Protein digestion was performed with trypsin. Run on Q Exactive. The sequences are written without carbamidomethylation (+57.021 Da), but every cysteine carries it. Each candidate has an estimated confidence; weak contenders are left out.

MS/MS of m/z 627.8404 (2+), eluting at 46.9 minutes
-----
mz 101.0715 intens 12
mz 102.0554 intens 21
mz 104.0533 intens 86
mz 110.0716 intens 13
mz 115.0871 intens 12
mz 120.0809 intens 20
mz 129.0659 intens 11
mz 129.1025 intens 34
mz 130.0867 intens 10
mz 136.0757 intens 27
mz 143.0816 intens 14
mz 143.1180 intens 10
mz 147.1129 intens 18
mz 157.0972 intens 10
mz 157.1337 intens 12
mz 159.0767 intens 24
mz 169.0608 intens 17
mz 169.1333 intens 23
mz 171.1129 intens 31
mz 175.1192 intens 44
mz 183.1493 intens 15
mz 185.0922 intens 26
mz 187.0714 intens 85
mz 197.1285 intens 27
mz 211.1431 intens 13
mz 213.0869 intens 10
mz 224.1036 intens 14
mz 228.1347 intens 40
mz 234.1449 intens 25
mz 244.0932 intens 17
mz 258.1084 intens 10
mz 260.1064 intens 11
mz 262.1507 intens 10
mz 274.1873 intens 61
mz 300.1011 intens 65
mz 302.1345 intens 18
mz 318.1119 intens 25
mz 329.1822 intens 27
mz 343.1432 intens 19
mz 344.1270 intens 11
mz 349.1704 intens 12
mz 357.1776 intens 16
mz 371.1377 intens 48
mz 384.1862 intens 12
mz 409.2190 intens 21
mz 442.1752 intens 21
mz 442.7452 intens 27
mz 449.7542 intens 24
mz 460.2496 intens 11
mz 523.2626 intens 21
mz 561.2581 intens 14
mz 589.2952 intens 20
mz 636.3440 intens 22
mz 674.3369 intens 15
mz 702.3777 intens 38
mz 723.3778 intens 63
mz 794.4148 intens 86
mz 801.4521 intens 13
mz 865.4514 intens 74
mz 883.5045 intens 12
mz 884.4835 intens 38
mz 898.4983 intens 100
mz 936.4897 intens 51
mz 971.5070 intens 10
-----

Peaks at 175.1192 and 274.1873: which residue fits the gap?
The gap is 99.0681, which matches valine (V), residue mass 99.0684.

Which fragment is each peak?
{"175.1192": "y1+ +R", "274.1873": "y2+ +V", "460.2496": "y4+ +AD", "589.2952": "y5+ +E", "702.3777": "y6+ +L", "801.4521": "y7+ +V", "898.4983": "y8+ +P", "449.7542": "y8++", "171.1129": "b2+ +LG", "228.1347": "b3+ +G", "357.1776": "b4+ +E", "143.1180": "a2+", "329.1822": "a4+", "244.0932": "internal GGE", "102.0554": "imm(E)"}

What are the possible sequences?
LGGEPVLEADVR
How sure: high
Further peaks fit a co-eluting peptide: EGMAAASINFSR/2 at m/z 627.30, with b2+ 187.0714, y2+ 262.1507, b3+ 318.1119, y3+ 409.2190, y4+ 523.2626, y5+ 636.3440, y6+ 723.3778, y7+ 794.4148, y8+ 865.4514, y9+ 936.4897